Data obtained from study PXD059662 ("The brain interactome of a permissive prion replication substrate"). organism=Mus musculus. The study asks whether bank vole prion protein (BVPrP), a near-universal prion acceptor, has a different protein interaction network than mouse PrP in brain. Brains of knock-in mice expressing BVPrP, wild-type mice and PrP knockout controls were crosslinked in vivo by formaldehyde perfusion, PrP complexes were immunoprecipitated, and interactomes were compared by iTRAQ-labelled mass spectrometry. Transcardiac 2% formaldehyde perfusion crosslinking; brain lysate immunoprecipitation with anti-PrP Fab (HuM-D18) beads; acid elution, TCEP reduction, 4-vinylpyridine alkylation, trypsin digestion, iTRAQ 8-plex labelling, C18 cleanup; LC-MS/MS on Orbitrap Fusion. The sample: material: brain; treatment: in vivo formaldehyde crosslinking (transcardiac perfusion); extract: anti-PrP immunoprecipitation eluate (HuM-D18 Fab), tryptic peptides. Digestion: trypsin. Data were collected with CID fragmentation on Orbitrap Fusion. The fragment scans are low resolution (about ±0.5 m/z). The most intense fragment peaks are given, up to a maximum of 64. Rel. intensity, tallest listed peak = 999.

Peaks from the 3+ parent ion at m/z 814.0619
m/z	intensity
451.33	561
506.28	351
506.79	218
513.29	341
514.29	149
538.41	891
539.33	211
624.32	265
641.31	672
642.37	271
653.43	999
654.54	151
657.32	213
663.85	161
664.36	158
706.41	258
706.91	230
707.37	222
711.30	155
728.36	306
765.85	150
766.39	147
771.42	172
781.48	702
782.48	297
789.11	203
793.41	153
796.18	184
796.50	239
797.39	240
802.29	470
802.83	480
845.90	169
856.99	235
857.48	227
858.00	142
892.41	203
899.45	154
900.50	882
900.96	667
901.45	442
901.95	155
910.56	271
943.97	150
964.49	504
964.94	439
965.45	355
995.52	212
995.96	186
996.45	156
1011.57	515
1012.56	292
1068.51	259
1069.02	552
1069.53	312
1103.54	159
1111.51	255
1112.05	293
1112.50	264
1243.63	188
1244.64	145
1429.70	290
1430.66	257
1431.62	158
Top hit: VDNALQSGNSQESVTEQDSK(+304.21) (confident)
Mods: an iTRAQ 8-plex tag on K20 | Elemental formula: C91[13C]7H162N29[15N]O42 | Monoisotopic mass: 2439.1668 Da | Cleavages seen: 12 of 19 | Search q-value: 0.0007
Annotated peaks: 653.43 is y3 | 538.41 is y2 | 900.50 is y14++ | 781.48 is y4 | 641.31 is b6 | 451.33 is y1 | 1011.57 is y6 | 964.49 is y15++ | 506.28 is y6++ | 513.29 is b5 | 728.36 is b7 | 782.48 is y4 13C | 1012.56 is y6 13C | 1429.70 is b14 | 642.37 is b6 13C | 910.56 is y5 | 624.32 is b6-NH3 | 706.41 is b14-H2O++ | 1430.66 is b14 13C | 856.99 is y13++ | 995.52 is b19++ | 539.33 is y2 13C | 1243.63 is b12 | 771.42 is y11++ | 663.85 is y9++ | 899.45 is b9 | 654.54 is y3 13C | 765.85 is b15++ | 514.29 is b5 13C | 1244.64 is b12 13C